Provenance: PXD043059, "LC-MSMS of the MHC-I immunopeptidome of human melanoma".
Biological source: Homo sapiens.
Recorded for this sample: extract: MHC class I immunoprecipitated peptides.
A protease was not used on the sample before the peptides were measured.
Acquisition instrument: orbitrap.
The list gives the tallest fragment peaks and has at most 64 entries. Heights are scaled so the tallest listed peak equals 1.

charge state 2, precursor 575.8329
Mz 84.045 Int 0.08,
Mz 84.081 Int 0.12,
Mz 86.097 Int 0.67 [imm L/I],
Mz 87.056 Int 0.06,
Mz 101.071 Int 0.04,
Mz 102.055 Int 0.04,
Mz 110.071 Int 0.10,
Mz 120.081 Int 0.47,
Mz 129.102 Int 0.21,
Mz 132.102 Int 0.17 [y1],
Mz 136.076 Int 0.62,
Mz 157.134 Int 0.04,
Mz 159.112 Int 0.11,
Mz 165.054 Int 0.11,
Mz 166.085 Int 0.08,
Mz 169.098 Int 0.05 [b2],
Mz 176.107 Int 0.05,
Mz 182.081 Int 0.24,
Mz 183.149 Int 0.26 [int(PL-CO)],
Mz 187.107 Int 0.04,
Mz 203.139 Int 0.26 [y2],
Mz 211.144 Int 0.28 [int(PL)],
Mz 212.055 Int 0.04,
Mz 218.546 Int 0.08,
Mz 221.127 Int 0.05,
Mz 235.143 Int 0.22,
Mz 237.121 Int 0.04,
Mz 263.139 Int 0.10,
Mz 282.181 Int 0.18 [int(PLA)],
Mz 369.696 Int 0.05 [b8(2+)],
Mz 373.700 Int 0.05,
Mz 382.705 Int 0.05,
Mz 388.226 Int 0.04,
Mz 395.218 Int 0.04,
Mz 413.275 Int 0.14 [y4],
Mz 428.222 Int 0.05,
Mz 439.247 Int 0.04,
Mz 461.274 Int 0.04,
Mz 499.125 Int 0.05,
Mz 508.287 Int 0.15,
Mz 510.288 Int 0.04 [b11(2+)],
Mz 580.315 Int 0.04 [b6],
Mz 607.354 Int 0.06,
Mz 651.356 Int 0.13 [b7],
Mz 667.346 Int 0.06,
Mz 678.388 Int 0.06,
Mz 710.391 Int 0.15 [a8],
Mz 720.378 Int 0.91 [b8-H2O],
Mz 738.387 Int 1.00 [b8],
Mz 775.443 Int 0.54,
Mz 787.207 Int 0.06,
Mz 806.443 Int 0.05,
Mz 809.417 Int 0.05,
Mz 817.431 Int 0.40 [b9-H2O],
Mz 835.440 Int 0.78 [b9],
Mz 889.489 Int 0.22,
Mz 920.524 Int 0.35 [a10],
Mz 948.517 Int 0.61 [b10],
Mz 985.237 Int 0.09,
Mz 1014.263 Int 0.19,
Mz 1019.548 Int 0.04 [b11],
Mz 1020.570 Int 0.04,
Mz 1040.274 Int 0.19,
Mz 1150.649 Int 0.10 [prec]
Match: APRAPSASPLAL
Match probability: 99%
Calculated mass: 1149.6506 Da; Mass error: +0.6 ppm; Matched intensity: 57%; Bonds covered: 7 of 11; From protein: MICAL-like protein 1 (MICALL1, Q8N3F8); Residues: 479-490; Protein's organism: Homo sapiens; Order not shown by the fragments: A1-P2, R3-S6